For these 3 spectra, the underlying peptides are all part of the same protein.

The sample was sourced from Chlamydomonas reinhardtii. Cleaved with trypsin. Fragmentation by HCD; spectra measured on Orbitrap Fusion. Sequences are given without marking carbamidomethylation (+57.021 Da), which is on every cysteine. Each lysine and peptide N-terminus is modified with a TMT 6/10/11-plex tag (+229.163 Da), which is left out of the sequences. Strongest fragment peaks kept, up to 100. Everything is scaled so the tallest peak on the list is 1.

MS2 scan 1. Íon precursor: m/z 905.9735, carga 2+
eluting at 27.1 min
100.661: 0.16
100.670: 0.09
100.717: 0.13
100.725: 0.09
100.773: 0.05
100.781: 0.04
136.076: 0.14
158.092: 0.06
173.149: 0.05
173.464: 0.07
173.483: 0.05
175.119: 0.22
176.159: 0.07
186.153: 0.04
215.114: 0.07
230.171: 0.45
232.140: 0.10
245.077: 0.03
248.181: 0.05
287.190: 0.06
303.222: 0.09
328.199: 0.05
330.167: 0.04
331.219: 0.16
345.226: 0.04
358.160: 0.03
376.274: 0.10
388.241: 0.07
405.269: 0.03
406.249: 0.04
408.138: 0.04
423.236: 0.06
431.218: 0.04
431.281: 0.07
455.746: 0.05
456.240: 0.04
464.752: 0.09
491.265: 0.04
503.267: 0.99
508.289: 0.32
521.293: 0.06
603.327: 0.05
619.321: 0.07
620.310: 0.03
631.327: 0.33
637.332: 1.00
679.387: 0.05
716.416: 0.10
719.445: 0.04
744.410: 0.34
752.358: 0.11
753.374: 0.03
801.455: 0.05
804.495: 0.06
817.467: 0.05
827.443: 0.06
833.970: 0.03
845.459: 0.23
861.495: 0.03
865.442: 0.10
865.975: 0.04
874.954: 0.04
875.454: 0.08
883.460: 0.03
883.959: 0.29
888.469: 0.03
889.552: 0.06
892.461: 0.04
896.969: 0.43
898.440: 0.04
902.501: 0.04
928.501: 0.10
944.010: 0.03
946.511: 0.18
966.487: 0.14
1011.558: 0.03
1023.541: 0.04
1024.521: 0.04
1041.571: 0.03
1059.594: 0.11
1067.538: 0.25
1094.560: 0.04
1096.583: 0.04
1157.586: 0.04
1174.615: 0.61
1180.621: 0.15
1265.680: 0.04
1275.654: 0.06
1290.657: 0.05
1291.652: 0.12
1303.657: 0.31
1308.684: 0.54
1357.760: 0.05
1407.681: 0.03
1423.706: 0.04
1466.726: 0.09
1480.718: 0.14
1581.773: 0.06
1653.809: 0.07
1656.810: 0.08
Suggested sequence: TGDQLTTLDEYIGR
How sure: secure, 99%
Annotated peaks: Imm-Y (136.076), y1-NH3 (158.092), y1 (175.119), y2-NH3 (215.114), cleaved tag (230.171), y2 (232.140), DE internal (245.077), a1 (303.222), y3-NH3 (328.199), TLD internal (330.167), b1 (331.219), y3 (345.226), LDE internal (358.160), b2 (388.241), DEY internal (408.138), y4-NH3 (491.265), b3 (503.267), y4 (508.289), a4 (603.327), y5-H2O (619.321), y5-NH3 (620.310), b4 (631.327), y5 (637.332), a5 (716.416), b5 (744.410), y6 (752.358), a6 (817.467), b6-H2O (827.443), b6 (845.459), y7 (865.442), precursor-H2O 2+ (896.969), b7-H2O (928.501), b7 (946.511), y8 (966.487), b8-H2O (1041.571), b8 (1059.594), y9 (1067.538), b9-NH3 (1157.586), b9 (1174.615), y10 (1180.621), y11-NH3 (1291.652), b10 (1303.657), y11 (1308.684), y12 (1423.706), b11 (1466.726), y13 (1480.718)

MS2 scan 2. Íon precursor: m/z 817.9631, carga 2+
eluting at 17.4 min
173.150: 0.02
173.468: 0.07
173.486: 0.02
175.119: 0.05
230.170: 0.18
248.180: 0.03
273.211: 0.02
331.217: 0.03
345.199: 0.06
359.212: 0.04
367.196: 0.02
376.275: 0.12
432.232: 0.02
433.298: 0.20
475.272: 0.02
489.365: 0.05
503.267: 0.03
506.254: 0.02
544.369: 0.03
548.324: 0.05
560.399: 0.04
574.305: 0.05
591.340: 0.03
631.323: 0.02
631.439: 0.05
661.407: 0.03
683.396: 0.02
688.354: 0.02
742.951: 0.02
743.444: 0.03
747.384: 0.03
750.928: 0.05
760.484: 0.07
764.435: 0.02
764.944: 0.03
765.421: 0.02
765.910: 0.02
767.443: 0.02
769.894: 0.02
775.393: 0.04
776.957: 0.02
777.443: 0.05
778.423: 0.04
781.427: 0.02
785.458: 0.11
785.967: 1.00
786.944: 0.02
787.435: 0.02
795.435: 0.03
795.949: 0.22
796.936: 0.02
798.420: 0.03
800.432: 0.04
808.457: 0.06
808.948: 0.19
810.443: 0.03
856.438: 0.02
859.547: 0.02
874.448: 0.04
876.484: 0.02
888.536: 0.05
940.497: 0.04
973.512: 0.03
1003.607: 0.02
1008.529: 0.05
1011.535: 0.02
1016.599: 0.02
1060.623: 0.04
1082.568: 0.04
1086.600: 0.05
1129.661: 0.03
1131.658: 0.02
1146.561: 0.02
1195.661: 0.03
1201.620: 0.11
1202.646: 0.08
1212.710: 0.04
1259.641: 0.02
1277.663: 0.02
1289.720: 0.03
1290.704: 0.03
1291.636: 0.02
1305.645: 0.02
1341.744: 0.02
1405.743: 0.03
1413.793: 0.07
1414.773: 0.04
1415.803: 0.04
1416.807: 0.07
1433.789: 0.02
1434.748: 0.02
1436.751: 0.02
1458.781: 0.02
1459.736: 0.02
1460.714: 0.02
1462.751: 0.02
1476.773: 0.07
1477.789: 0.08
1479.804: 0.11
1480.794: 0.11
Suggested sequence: EM(+15.99)LQQEAALK
How sure: secure, 99%
Annotated peaks: cleaved tag (230.170), a1 (331.217), b1 (359.212), y1 (376.275), y2 (489.365), b2 (506.254), y3 (560.399), a3 (591.340), y4 (631.439), b4-CH4SO (683.396), y5-NH3 (743.444), b4 (747.384), y5 (760.484), precursor-CH4SO 2+ (785.967), precursor-H2O 2+ (808.948), y6 (888.536), b6-CH4SO (940.497), b7-CH4SO (1011.535), y7 (1016.599), b8-CH4SO (1082.568), y8 (1129.661), b8 (1146.561), b9-CH4SO (1195.661), y9-CH4SO (1212.710), b9 (1259.641)

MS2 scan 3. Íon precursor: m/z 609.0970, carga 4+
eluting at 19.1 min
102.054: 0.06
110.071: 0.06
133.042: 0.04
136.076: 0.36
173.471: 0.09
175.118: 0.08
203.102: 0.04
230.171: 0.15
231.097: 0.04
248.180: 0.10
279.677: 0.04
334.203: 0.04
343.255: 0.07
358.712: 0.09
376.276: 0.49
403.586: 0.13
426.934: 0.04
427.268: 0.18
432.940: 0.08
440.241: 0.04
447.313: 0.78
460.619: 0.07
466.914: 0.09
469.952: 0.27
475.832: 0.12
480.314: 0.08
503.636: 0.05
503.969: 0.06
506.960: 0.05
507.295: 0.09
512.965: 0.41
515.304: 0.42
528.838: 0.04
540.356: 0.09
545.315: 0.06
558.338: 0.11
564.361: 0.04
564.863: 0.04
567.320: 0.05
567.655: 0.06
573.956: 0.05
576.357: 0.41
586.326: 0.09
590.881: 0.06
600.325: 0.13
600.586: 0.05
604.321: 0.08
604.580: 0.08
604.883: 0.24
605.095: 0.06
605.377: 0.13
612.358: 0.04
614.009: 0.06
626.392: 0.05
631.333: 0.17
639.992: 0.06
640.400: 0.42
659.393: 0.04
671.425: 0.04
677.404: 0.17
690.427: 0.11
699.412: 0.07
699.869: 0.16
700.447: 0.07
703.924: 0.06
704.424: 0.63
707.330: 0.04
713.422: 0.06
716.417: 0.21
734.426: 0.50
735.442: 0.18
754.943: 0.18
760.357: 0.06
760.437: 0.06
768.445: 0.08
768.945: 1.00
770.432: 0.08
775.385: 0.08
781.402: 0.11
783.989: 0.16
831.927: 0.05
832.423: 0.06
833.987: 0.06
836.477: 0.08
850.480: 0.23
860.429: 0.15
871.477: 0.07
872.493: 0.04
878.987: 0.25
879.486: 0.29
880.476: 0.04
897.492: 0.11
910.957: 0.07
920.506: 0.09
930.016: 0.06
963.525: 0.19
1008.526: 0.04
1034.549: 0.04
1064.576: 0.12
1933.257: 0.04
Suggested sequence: IHLKEEAQEYGTEAK
How sure: secure, 99%
Annotated peaks: Imm-E (102.054), Imm-H (110.071), Imm-Y (136.076), TE-CO internal (203.102), cleaved tag (230.171), TE internal (231.097), y3-H2O 2+ (279.677), b1 (343.255), y5-H2O 2+ (358.712), y1 (376.276), b6 3+ (403.586), b7 3+ (427.268), y6-H2O 2+ (440.241), y2 (447.313), b8 3+ (469.952), b4 2+ (475.832), b2 (480.314), b9 3+ (512.965), b5 2+ (540.356), b10 3+ (567.320), b10 3+ isotope (567.655), y3 (576.357), b11 3+ (586.326), b7 2+ (640.400), y4-H2O (659.393), y4 (677.404), b8 2+ (704.424), y5-H2O (716.417), y5 (734.426), b9-NH3 2+ (760.437), b9 2+ (768.945), b10 2+ (850.480), b11 2+ (878.987), y6-H2O (879.486), y6 (897.492), b12-H2O 2+ (920.506), y7-H2O (1008.526)

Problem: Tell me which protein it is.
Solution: Heat shock protein 90B (HSP90B, A0A220IUF1).

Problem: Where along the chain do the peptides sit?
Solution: IHLKEEAQEYGTEAK (243-257), EMLQQEAALK (452-461), TGDQLTTLDEYIGR (542-555).

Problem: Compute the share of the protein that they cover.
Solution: They account for 39 of the protein's 819 residues (5%).